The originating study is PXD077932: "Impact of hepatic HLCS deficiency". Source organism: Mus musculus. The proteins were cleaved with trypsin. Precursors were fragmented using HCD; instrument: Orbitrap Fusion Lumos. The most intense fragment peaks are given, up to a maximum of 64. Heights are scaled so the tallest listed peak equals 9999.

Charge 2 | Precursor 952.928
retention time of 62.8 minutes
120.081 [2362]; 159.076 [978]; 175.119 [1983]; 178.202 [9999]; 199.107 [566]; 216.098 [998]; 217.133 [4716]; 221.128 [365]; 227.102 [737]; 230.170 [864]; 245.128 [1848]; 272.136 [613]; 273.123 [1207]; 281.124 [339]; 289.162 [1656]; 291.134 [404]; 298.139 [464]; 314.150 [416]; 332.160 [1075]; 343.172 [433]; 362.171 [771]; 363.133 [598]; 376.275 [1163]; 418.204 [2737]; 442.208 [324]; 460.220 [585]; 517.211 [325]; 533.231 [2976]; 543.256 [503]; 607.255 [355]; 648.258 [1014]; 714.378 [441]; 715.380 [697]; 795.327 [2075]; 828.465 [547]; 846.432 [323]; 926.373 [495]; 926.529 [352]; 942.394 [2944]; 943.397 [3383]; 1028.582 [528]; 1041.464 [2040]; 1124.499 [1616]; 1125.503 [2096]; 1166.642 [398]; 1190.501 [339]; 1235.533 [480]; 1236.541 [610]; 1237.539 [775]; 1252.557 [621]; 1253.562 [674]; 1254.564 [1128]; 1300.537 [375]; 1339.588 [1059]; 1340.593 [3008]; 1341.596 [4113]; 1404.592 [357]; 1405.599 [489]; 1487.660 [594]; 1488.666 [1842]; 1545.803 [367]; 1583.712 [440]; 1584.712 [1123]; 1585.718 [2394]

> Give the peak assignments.
943.397 (y(7) isotope), 533.231 (y(4)), 942.394 (y(7)), 418.204 (y(3)), 120.081 (Imm-F), 1125.503 (y(9)-CH4SO isotope), 795.327 (y(6)), 1041.464 (y(8)), 175.119 (y(1)), 289.162 (y(2)), 1124.499 (y(9)-CH4SO), 332.160 (internal PFS), 1339.588 (y(11)-CH4SO), 648.258 (y(5)), 159.076 (b(2)), 1253.562 (y(10)-CH4SO isotope), 1252.557 (y(10)-CH4SO), 272.136 (y(2)-NH3), 363.133 (internal SQM(+15.99)), 1487.660 (b(13)), 460.220 (internal PFSQ), 1583.712 (y(13)-CH4SO), 314.150 (internal PFS-H2O), 607.255 (internal PFSQM(+15.99))

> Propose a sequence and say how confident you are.
  TGVPFSQM(+15.99)VFFDDENR (confidence 0.98)

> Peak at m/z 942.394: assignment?
What appears at m/z 942.394 is y(7), namely the last 7 residues (FFDDENR), charge 1+.

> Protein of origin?
Magnesium-dependent phosphatase 1 (Mdp1, Q9D967), residues 111 to 126.